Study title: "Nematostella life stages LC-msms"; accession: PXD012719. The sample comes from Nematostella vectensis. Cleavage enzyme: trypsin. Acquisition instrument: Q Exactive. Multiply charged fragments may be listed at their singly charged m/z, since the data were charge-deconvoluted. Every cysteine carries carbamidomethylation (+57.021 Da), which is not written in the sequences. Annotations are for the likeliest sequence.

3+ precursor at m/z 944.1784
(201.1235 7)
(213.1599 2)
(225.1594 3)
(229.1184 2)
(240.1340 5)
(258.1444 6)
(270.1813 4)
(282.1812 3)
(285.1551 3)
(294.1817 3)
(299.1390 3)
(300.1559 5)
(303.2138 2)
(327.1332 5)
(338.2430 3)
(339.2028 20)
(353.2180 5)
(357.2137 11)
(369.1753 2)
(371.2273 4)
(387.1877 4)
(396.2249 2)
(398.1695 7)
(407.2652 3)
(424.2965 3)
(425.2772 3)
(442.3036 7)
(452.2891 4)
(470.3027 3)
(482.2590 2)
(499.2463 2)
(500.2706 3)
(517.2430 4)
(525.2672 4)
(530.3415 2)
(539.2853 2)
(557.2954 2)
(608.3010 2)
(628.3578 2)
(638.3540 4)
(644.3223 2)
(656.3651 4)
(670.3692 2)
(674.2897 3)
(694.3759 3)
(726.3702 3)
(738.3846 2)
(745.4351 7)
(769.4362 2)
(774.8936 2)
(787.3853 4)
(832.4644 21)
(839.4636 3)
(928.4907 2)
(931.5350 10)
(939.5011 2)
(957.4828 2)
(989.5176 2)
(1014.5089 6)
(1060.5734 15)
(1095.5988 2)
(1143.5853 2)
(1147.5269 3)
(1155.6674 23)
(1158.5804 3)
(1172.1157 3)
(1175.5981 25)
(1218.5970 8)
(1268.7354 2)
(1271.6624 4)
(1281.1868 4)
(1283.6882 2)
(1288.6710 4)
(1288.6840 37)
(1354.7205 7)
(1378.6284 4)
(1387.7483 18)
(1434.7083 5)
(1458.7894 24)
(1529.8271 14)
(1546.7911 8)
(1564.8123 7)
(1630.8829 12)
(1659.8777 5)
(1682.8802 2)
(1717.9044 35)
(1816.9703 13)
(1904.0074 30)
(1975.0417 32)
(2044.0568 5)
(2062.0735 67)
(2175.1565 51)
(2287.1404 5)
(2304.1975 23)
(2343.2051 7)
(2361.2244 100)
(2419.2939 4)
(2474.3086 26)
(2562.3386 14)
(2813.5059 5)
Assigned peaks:
303.2138  y2
530.3415  y4
745.4351  y6
832.4644  y7
931.5350  y8
1060.5734  y9
1175.5981  y10
1288.6840  y11
1387.7483  y12
694.3759  y12^2
1458.7894  y13
1529.8271  y14
1630.8829  y15
1717.9044  y16
1816.9703  y17
1904.0074  y18
1975.0417  y19
2062.0735  y20
2175.1565  y21
2304.1975  y22
2361.2244  y23
2474.3086  y24
1281.1868  y25^2
270.1813  b3
357.2137  b4
470.3027  b5
656.3651  b7
769.4362  b8
1158.5804  y10-NH3
1271.6624  y11-NH3
2044.0568  y20-H2O
2343.2051  y23-H2O
1172.1157  y23-H2O^2
339.2028  b4-H2O
452.2891  b5-H2O
638.3540  b7-H2O
1095.5988  b12-H2O
1283.6882  b14-H2O
1354.7205  b15-H2O
442.3036  a5
201.1235  internal-LS
213.1599  internal-VL
229.1184  internal-LD
240.1340  internal-GLS-H2O
258.1444  internal-GLS
300.1559  internal-LGE
371.2273  internal-GLSL
387.1877  internal-SLGE
Top hit: VGLSLGELSASVSTAAVLDEVSSQNLKR (99%)
Modifications: none
Elemental formula: C120H208N34O44
Intensity explained: 77%
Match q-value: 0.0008